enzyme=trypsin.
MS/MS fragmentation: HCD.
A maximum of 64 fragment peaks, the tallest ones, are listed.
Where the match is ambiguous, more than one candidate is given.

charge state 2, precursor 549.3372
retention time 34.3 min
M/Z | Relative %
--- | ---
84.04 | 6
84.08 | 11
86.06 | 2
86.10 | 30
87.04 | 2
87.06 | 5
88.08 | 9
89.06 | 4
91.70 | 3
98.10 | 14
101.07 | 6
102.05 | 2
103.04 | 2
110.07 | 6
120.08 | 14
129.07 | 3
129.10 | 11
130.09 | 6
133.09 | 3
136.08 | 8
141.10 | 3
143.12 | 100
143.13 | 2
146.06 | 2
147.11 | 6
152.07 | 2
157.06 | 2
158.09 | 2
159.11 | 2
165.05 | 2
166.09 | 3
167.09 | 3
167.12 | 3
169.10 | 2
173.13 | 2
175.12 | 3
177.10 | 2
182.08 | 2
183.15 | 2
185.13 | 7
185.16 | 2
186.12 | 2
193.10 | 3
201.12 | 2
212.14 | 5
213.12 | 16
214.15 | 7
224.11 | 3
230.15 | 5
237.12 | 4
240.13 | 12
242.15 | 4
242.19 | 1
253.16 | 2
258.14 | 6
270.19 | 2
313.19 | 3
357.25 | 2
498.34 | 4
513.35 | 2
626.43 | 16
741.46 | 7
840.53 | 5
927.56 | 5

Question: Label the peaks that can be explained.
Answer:
y(1)	147.11
y(3)	357.25
y(4)	513.35
y(5)	626.43
y(6)	741.46
y(7)	840.53
y(8)	927.56
b(2)	258.14
y(1)-H2O	129.10
y(1)-NH3	130.09
y(2)-H2O	242.19
b(2)-H2O	240.13
a(1)	143.12
a(2)	230.15
internal LR	270.19
K-NH3 immonium	84.08
L/I immonium	86.10

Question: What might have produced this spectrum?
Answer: [+57.0215]-LSVDLRPLK (0.90)

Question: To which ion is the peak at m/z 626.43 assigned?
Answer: mz=626.43; ion=y(5); description=the last 5 residues (LRPLK), charge 1+